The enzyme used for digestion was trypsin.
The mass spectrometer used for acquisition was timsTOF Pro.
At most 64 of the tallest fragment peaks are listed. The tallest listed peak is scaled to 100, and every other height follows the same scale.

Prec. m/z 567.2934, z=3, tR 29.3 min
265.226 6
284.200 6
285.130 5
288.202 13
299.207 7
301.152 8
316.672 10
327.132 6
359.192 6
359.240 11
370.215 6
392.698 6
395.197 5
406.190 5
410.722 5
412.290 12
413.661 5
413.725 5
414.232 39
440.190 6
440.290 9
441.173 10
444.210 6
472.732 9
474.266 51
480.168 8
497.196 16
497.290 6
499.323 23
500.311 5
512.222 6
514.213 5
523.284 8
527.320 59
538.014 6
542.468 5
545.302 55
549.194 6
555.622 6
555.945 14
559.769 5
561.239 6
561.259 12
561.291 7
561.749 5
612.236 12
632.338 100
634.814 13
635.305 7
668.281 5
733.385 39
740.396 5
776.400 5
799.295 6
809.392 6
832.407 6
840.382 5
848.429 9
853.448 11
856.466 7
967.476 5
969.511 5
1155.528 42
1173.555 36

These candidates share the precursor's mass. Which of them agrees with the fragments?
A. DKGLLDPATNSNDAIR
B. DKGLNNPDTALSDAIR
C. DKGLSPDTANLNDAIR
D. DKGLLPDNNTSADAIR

D = DKGLLPDNNTSADAIR.

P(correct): 99%
Fragment ions:
y2 288.202
y3 359.240
y4 474.266
y5 545.302
y6 632.338
y6++ 316.672
y7 733.385
y11 1173.555
b3 301.152
b4 414.232
b5 527.320
b8 853.448
b9 967.476
y9-NH3++ 472.732
y11-H2O 1155.528
y12-H2O++ 634.814
y12-NH3++ 635.305
a5 499.323
prec-H2O+++ 561.291
KGL internal 299.207
PDN internal 327.132
KGLL internal 412.290
PDNN internal 441.173